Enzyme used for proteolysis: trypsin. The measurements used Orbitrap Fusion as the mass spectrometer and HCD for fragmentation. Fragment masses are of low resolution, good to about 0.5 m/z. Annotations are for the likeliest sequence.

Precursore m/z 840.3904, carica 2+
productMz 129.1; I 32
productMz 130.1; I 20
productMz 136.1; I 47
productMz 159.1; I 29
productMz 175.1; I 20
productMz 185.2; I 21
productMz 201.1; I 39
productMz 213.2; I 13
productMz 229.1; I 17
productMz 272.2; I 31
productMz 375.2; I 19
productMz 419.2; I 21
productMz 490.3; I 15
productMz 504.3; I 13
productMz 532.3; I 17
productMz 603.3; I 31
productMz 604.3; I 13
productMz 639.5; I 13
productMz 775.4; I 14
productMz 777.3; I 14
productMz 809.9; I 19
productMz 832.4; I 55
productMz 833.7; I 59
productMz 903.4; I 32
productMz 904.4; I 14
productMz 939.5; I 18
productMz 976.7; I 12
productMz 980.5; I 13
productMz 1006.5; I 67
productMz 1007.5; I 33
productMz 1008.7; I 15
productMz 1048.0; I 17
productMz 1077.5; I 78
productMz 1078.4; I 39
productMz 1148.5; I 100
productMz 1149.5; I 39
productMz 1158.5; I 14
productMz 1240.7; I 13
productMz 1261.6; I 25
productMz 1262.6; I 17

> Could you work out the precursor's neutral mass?
1678.766 Da, from (m/z − 1.00728) × 2.

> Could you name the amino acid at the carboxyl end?
Arginine [R].

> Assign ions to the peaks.
175.1 y1
375.2 y3
490.3 y4
775.4 y7
832.4 y8
903.4 y9
1006.5 y10
1077.5 y11
1148.5 y12
1261.6 y13
272.2 b3
419.2 b4
532.3 b5
777.3 b8
229.1 y2-NH3
504.3 a5
603.3 y5 or b6
904.4 y9 M+1
1007.5 y10 M+1
1078.4 y11 M+1
1149.5 y12 M+1
1262.6 y13 M+1

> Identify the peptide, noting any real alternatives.
AAEFLAACAGGDLDEAR [almost certain, 99%]